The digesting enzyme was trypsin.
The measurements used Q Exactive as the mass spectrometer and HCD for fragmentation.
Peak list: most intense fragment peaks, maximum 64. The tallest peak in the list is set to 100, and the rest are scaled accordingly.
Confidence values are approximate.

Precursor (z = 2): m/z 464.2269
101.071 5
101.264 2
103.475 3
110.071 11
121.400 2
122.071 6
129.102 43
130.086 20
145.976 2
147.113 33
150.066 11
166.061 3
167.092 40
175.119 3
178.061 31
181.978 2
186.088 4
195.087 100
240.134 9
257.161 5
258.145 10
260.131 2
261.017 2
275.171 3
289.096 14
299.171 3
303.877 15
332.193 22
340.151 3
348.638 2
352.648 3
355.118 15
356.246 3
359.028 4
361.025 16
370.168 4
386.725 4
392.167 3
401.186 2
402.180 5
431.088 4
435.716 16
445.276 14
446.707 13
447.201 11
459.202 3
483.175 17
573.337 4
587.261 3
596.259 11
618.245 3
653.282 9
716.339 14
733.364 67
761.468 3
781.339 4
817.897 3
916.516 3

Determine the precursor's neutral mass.
It is 926.439 Da, since (m/z − 1.00728) × 2 gives that value.

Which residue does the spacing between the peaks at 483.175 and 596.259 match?
The peaks are 113.084 apart, matching leucine or isoleucine (L/I) with residue mass 113.084.

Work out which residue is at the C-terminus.
Lysine, i.e. K.

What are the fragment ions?
147.113 -> y1, 275.171 -> y2, 332.193 -> y3, 445.276 -> y4, 573.337 -> y5, 733.364 -> y6, 435.716 -> y7²⁺, 195.087 -> b2, 355.118 -> b3, 483.175 -> b4, 596.259 -> b5, 653.282 -> b6, 781.339 -> b7, 129.102 -> y1-H2O, 130.086 -> y1-NH3, 257.161 -> y2-H2O, 258.145 -> y2-NH3, 716.339 -> y6-NH3, 167.092 -> a2, 186.088 -> int GQ, 289.096 -> int C[Carbamidomethyl]Q, 299.171 -> int QLG, 402.180 -> int C[Carbamidomethyl]QL, 459.202 -> int C[Carbamidomethyl]QLG, 101.071 -> Q immonium, 110.071 -> H immonium

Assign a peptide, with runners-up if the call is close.
GHC[Carbamidomethyl]QLGQK
Conf.: almost certain

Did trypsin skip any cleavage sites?
No, none.

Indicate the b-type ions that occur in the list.
b2, b3, b4, b5, b6 and b7.

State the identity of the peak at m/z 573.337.
The signal at m/z 573.337 is annotated y5: the last 5 residues (QLGQK), charge 1+.